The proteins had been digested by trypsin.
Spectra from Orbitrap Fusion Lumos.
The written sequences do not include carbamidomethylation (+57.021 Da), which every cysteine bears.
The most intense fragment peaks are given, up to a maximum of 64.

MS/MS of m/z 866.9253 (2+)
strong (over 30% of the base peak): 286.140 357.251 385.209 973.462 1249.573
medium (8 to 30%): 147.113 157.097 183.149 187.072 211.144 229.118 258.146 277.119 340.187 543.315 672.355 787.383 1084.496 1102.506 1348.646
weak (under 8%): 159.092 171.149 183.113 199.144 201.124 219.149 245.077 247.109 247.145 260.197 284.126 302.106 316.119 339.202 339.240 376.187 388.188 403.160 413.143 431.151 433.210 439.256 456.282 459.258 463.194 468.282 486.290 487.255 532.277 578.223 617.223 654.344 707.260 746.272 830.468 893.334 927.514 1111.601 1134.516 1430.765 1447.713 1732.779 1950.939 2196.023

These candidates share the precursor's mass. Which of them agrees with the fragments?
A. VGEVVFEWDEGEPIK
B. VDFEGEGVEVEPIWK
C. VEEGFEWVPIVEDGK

Choose A, VGEVVFEWDEGEPIK. Counting the matched b and y ions gives 15 for A, 1 for B and 2 for C.

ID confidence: very strong, 99%
Interpreted peaks: 147.113 [y1], 157.097 [b2], 159.092 [imm(W)], 171.149 [int VV-CO], 183.149 [int PI-CO], 187.072 [int GE], 199.144 [int VV], 201.124 [int EV-CO], 211.144 [int PI], 219.149 [int VF-CO], 229.118 [int EV], 245.077 [int DE], 247.145 [int VF], 258.146 [a3], 260.197 [y2], 277.119 [int FE], 284.126 [int GEP], 286.140 [b3], 339.240 [y3-H2O], 340.187 [int EPI], 357.251 [y3], 376.187 [int VFE], 385.209 [b4], 463.194 [int FEW], 468.282 [y4-H2O], 486.290 [y4], 543.315 [y5], 578.223 [int FEWD], 654.344 [y6-H2O], 672.355 [y6], 787.383 [y7], 973.462 [y8], 1084.496 [y9-H2O], 1102.506 [y9], 1249.573 [y10], 1348.646 [y11], 1447.713 [y12]